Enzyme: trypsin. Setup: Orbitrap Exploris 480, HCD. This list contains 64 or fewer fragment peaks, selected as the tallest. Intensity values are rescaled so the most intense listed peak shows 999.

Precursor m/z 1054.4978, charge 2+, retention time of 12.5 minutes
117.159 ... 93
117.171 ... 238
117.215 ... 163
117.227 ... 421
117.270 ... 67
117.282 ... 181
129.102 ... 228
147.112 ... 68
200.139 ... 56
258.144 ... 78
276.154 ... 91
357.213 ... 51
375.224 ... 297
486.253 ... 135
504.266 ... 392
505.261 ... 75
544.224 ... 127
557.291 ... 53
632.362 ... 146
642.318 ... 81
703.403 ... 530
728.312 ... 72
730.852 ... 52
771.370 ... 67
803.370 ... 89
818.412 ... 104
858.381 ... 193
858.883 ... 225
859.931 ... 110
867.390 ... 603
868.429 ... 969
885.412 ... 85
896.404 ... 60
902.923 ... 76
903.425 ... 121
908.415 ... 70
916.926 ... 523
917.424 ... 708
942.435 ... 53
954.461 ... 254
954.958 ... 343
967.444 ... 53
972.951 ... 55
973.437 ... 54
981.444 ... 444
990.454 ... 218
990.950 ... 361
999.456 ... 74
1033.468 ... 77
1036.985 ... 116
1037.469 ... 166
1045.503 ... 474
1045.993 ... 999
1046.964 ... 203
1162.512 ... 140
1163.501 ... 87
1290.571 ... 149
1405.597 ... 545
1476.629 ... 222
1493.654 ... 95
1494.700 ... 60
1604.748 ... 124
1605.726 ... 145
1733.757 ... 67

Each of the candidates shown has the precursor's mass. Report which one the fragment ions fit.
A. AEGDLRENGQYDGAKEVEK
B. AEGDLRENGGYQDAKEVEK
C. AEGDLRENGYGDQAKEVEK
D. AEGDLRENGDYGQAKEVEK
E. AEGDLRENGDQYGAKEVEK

The answer is B.

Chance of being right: 99%
Fragment matches:
  129.102 y1-H2O+
  147.112 y1+
  200.139 AK internal
  258.144 y2-H2O+
  276.154 y2+
  357.213 y3-H2O+
  375.224 y3+
  486.253 y4-H2O+
  504.266 y4+
  632.362 y5+
  642.318 b6+
  703.403 y6+
  771.370 b7+
  803.370 y14-NH3++
  818.412 y7+
  858.381 b16-H2O++
  858.883 b16-NH3++
  859.931 y15-NH3++
  867.390 b16++
  868.429 y15++
  885.412 b8+
  908.415 b17-NH3++
  916.926 b17++
  917.424 y16-NH3++
  942.435 b9+
  954.461 y17++
  954.958 y17++ isotope
  972.951 b18-NH3++
  981.444 b18++
  999.456 b10+
  1045.503 prec-H2O++
  1045.993 prec-NH3++
  1162.512 b11+
  1290.571 b12+
  1405.597 b13+
  1476.629 b14+
  1604.748 b15+
  1605.726 y14-NH3+
  1733.757 b16+